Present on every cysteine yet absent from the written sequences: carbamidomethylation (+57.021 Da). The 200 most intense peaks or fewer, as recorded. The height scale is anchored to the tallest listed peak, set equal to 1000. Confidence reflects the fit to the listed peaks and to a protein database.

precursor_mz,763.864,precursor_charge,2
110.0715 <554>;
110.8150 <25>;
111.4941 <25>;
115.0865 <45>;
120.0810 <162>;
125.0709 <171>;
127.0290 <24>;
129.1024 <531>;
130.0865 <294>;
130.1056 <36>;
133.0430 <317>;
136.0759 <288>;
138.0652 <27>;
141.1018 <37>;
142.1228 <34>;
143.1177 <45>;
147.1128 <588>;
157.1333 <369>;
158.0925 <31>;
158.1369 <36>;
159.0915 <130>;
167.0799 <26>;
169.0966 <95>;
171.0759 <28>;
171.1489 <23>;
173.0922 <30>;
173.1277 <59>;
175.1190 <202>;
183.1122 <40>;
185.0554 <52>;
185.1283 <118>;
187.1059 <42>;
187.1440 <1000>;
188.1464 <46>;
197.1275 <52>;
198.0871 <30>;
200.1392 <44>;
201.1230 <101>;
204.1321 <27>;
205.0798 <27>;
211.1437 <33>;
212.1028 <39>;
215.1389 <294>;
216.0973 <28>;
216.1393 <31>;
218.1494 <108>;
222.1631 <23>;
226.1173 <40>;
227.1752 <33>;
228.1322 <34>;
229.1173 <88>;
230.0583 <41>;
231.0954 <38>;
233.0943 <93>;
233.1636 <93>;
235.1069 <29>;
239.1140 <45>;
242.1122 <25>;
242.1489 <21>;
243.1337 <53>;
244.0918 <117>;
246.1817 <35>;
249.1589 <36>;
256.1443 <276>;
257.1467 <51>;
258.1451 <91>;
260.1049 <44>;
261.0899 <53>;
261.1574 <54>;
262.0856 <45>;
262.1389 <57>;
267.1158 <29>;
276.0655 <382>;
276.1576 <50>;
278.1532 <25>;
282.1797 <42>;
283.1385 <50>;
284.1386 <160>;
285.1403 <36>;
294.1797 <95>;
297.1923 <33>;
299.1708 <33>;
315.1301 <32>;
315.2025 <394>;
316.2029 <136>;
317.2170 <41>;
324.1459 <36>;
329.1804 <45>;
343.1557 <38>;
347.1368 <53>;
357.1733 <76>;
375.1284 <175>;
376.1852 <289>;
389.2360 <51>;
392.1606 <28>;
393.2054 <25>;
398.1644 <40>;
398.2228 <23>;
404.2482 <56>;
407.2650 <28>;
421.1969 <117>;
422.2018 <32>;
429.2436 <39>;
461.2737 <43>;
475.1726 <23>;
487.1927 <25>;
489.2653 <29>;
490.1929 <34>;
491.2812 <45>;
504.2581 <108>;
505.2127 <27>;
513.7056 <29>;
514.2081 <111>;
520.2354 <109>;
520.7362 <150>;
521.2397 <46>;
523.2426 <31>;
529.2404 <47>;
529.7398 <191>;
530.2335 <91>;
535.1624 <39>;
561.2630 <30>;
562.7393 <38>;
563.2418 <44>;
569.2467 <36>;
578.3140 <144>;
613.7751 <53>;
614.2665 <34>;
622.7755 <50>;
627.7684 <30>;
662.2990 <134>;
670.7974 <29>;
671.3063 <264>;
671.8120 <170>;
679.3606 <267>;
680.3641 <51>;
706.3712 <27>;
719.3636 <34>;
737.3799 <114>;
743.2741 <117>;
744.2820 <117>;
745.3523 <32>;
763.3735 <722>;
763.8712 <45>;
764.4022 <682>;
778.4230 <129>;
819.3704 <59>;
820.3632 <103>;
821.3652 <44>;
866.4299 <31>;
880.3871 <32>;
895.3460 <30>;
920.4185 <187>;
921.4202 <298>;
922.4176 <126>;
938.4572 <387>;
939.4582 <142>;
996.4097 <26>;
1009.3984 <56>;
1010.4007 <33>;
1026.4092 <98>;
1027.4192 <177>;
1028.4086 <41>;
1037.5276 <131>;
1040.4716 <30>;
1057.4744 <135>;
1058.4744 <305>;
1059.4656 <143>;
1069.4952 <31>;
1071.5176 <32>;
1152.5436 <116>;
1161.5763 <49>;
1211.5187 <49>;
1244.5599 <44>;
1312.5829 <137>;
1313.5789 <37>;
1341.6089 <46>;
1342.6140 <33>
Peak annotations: 129.10 is y1-H2O+ | 130.09 is y1-NH3+ | 130.11 is y1-H2O+ isotope | 133.04 is immonium C(cam) | 147.11 is y1+ | 187.14 is a2+ | 188.15 is a2+ isotope | 197.13 is b2-H2O+ | 215.14 is b2+ | 246.18 is y2+ | 258.15 is internal SAV | 317.22 is y3+ | 404.25 is y4+ | 490.19 is b4+ | 491.28 is y5+ | 535.16 is internal CDVC | 578.31 is y6+ | 679.36 is y7+ | 680.36 is y7+ isotope | 778.42 is y8+ | 938.46 is y9+ | 939.46 is y9+ isotope | 1037.53 is y10+ | 1152.54 is y11+ | 1312.58 is y12+ | 1313.58 is y12+ isotope
Ranked matches:
  TICDVCVTSSSAVK (high, 95%)
Backbone bonds with an ion: 12 of 13
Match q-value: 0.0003
Observed mass: 1525.713 Da
Residues whose order the peaks leave open: T1-I2

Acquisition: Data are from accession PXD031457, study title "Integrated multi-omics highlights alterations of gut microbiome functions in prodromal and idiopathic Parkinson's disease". Sample details: organism: human gut metagenome; material: feces. Protein cleavage by trypsin. Analysis was carried out on Q Exactive HF.